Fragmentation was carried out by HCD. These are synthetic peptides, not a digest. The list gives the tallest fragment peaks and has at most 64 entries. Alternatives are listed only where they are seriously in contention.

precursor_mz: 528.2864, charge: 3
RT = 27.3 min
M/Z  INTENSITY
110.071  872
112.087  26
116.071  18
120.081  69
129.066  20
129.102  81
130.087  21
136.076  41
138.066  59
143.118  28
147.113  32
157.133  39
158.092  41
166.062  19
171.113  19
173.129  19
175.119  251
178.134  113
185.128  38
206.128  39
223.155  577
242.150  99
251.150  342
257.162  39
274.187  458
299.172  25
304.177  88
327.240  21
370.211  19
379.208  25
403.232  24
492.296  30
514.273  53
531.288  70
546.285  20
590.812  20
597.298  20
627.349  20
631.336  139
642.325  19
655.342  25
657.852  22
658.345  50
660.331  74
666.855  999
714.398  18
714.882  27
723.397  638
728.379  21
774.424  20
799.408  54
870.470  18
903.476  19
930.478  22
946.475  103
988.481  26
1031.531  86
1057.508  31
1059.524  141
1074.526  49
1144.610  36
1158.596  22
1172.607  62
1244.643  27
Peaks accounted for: y1 at 175.119; y2 at 274.187; y3 at 403.232; y4 at 531.288; y5 at 660.331; y8(2+) at 546.285; y10(2+) at 631.336; y11(2+) at 666.855; y12(2+) at 723.397; b2 at 251.150; b4 at 379.208; b5 at 492.296; b10(2+) at 590.812; b11(2+) at 655.342; y1-NH3 at 158.092; y2-NH3 at 257.162; y5-H2O at 642.325; y6-NH3 at 799.408; y7-NH3 at 946.475; y8-NH3 at 1074.526; y10-NH3 at 1244.643; y11-H2O(2+) at 657.852; y11-NH3(2+) at 658.345; y12-H2O(2+) at 714.398; y12-NH3(2+) at 714.882; b3-H2O at 304.177; a2 at 223.155; int(AG) at 129.066; int(GL-CO) at 143.118; int(LA-CO) at 157.133; int(GL) at 171.113; int(LA) at 185.128; int(LQ) at 242.150; int(GLQ) at 299.172; int(AGLQ) at 370.211; immonium H at 110.071; immonium R-NH3 at 112.087; immonium F at 120.081
Candidate: HLAGLQFREQEVR
Estimated probability: 99%
Modifications: none | Molecular formula: C69H111N23O20 | Calculated monoisotopic mass: 1581.8376 Da | Precursor mass error: -0.1 ppm | Order not fixed by the main ion series: Q6-R8